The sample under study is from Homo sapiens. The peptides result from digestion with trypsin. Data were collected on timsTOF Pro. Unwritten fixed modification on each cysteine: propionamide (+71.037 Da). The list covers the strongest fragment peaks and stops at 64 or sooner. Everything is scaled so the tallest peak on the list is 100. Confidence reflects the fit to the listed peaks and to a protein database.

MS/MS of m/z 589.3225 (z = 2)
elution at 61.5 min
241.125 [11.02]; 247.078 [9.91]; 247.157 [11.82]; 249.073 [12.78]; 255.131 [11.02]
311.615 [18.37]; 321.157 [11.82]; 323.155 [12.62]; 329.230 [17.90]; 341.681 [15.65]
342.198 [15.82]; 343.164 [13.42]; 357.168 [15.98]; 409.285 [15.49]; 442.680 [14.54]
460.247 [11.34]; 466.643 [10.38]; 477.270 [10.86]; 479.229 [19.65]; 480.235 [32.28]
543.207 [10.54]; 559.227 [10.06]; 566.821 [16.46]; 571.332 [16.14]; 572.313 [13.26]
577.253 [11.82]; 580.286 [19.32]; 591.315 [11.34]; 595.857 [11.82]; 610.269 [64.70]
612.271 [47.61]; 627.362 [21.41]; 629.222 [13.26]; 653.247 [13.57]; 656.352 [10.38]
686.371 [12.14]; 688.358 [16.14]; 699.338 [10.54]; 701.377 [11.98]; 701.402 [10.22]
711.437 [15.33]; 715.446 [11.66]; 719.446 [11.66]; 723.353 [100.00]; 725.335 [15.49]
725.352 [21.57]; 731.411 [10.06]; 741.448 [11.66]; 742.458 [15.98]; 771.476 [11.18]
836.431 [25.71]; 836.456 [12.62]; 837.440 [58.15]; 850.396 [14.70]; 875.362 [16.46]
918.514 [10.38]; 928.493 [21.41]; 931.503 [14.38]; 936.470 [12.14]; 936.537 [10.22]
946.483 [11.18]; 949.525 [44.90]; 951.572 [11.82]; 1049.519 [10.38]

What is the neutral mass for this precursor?
1176.630 Da; that is (m/z − 1.00728) times 2.

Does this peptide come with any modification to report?
No, none to report.

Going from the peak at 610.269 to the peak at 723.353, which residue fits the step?
The two peaks differ by 113.084; this matches leucine or isoleucine (L/I), residue mass 113.084.

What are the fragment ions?
321.157 y2 +CK, 479.229 y4 +SA, 610.269 y5 +M, 723.353 y6 +L, 836.431 y7 +L, 949.525 y8 +L, 342.198 b3 +EVL, 931.503 y8-H2O

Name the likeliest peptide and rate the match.
1. EVLLLMSACK (99%)

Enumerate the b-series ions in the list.
b3.